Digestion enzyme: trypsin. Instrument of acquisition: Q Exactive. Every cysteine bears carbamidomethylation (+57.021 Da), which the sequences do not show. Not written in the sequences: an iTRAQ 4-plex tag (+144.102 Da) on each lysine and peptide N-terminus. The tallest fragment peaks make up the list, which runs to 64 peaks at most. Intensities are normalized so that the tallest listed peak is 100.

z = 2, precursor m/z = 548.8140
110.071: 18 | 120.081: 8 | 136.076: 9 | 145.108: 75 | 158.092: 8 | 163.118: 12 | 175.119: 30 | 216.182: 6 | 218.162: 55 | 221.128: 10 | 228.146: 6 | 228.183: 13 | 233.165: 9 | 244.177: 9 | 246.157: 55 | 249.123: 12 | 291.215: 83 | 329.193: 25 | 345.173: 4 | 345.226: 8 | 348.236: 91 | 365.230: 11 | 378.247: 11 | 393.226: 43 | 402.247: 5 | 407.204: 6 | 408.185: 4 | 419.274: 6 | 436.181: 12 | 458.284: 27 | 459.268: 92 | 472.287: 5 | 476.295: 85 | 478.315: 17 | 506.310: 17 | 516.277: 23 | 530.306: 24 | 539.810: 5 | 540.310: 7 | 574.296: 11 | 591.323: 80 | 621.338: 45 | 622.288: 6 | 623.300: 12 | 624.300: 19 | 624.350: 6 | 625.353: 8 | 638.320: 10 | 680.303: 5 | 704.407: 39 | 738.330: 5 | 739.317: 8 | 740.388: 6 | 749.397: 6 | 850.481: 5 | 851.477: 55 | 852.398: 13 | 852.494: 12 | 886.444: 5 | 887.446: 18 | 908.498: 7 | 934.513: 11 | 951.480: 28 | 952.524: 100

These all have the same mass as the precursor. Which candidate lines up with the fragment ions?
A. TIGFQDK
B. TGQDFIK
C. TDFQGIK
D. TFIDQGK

D, which is TFIDQGK.

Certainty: 99%
Identified fragments: 459.268 (y3-NH3), 348.236 (y2), 476.295 (y3), 291.215 (y1), 591.323 (y4), 145.108 (whole tag), 851.477 (y6), 218.162 (a1), 246.157 (b1), 621.338 (b4), 393.226 (b2), 704.407 (y5), 458.284 (y3-H2O), 506.310 (b3), 478.315 (a3), 365.230 (a2), 574.296 (y4-NH3), 120.081 (imm. F), 749.397 (b5), 539.810 (prec-H2O++)